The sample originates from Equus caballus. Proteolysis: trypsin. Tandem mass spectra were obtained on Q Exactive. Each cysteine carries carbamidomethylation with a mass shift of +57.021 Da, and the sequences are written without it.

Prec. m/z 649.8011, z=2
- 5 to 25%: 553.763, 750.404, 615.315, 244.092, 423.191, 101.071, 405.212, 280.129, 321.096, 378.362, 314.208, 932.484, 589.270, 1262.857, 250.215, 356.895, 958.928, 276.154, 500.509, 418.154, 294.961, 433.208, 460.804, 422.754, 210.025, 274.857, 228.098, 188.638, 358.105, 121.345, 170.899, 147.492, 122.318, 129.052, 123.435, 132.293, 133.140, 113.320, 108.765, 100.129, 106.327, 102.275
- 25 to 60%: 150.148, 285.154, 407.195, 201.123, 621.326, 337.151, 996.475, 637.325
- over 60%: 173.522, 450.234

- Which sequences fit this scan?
  SSQDMLTIM(ox)EK, 90%; or SSQDM(ox)LTIMEK, 5%
Positional isomers that this scan does not fully resolve.

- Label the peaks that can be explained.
  101.071 (immonium Q), 276.154 (y2), 418.154 (b4), 423.191 (y3), 553.763 (y9-H2O²⁺), 637.325 (y5), 750.404 (y6), 996.475 (y8)

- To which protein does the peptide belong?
  Serpin family G member 1 (SERPING1, F7CZW9), residues 473 to 483.

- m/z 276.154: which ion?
  m/z 276.154 represents y2, namely the last 2 residues (EK), charge 1+.

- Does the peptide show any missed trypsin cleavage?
  There are none.

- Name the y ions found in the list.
  y2, y3, y5, y6 and y8.